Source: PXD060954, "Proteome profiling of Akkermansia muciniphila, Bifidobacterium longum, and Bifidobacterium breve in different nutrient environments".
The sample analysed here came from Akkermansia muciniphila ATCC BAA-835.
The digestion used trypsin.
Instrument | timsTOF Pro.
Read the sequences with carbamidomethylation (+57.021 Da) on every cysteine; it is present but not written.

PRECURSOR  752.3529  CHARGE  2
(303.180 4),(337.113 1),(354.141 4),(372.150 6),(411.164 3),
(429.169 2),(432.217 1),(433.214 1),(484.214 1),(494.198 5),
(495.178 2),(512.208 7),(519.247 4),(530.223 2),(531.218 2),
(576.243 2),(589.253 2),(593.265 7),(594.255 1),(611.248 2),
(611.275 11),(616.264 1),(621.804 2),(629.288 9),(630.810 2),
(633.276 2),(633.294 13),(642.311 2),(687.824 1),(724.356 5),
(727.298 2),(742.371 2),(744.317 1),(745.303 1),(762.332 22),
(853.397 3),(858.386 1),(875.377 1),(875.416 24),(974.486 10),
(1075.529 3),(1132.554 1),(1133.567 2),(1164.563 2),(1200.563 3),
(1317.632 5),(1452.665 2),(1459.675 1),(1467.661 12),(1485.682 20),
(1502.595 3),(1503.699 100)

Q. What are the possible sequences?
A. EGGQGTVLENSEGAR
Certainty: firm
Alternatives: n/a

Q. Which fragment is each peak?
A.
* 303.18 = y3
* 354.14 = b4-18
* 372.15 = b4
* 411.16 = b5-18
* 429.17 = b5
* 432.22 = y4
* 512.21 = b6-18
* 519.25 = y5
* 530.22 = b6
* 611.28 = b7-18
* 616.26 = y6-17
* 621.80 = y12-18(2+)
* 629.29 = b7
* 630.81 = y12(2+)
* 633.29 = y6
* 687.82 = y14(2+)
* 724.36 = b8-18
* 742.37 = b8
* 744.32 = y7-18
* 745.30 = y7-17
* 762.33 = y7
* 853.40 = b9-18
* 858.39 = y8-17
* 875.42 = y8
* 974.49 = y9
* 1075.53 = y10
* 1132.55 = y11
* 1133.57 = y11 M+1
* 1317.63 = y13
* 1503.70 = parent

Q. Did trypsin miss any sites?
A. There are none.

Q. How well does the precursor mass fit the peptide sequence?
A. The m/z calculates to 752.3553, so the error is -3.2 ppm.

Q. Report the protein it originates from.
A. Chaperone protein DnaK (dnaK, B2UKV6), residues 20 to 34.

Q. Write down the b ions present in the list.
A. b4, b5, b6, b7 and b8.